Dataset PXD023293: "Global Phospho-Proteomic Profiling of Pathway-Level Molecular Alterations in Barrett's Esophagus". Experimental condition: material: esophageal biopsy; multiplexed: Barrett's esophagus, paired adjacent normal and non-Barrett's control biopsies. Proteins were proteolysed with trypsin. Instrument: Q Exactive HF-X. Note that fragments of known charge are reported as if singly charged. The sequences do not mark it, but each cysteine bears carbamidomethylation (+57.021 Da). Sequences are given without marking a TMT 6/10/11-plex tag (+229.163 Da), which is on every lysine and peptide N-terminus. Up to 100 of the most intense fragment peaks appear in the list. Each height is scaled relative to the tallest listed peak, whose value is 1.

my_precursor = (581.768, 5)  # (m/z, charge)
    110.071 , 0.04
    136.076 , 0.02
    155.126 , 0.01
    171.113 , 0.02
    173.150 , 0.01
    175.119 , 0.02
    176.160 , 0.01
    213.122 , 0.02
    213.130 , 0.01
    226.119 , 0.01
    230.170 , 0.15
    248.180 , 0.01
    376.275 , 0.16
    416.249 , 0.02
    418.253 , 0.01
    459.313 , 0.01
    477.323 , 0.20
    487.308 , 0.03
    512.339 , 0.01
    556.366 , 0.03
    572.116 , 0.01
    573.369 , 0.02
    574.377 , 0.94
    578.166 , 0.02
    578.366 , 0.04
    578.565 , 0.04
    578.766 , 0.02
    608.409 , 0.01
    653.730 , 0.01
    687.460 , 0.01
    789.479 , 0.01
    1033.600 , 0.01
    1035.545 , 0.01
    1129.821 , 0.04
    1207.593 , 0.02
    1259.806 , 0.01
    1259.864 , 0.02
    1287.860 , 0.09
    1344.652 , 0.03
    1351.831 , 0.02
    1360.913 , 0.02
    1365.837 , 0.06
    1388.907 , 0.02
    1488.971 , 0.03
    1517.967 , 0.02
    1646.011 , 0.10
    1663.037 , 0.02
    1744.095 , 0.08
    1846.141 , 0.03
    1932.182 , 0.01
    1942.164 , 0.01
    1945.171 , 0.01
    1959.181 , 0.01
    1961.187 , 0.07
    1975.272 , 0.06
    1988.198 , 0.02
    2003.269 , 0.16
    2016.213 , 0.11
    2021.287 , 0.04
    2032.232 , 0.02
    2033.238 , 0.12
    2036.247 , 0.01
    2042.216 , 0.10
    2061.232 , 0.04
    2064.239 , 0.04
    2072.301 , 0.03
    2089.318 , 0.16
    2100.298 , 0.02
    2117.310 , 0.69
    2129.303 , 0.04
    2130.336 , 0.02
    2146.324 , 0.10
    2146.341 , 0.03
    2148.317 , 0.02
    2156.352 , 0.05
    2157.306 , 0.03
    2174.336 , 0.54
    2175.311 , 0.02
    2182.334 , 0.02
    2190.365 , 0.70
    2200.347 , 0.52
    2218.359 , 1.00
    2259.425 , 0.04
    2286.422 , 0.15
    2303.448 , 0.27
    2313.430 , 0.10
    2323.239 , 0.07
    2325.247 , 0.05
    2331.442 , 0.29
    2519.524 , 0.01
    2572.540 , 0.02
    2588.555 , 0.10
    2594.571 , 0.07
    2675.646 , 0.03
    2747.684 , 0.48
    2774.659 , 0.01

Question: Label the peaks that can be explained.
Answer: 376.28 y1 +K | 477.32 y2 +T | 574.38 y3 +P | 687.46 y4 +L | 1259.81 y7 +KNT | 1287.86 b5 | 1388.91 b6 +T | 1646.01 b8 +QE | 2003.27 b9 +K | 2117.31 b10 +N | 2218.36 b11 +T | 2331.44 b12 +L | 459.31 y2-18 | 556.37 y3-18 | 2100.30 b10-17 | 2200.35 b11-18 | 2313.43 b12-18 | 1259.86 a5 | 1360.91 a6 | 1975.27 a9 | 2089.32 a10 | 2190.37 a11 | 2303.45 a12 | 578.17 parent-18^5+ | 578.37 parent-17^5+ | 487.31 int EK | 230.17 cleaved tag | 578.57 parent-17^5+ M+1 | 578.77 parent-17^5+ M+2

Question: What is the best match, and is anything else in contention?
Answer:
* LKKTETQEKNTLPTK [confident, 99%]

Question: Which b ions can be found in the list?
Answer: b5, b6, b8, b9, b10, b11 and b12.

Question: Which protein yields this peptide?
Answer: Thymosin beta-10 (TMSB10, P63313), residues 18 to 32.

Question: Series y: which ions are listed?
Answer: y1, y2, y3, y4 and y7.

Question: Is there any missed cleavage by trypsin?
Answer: Total missed: 3 (after K2, K3 and K9).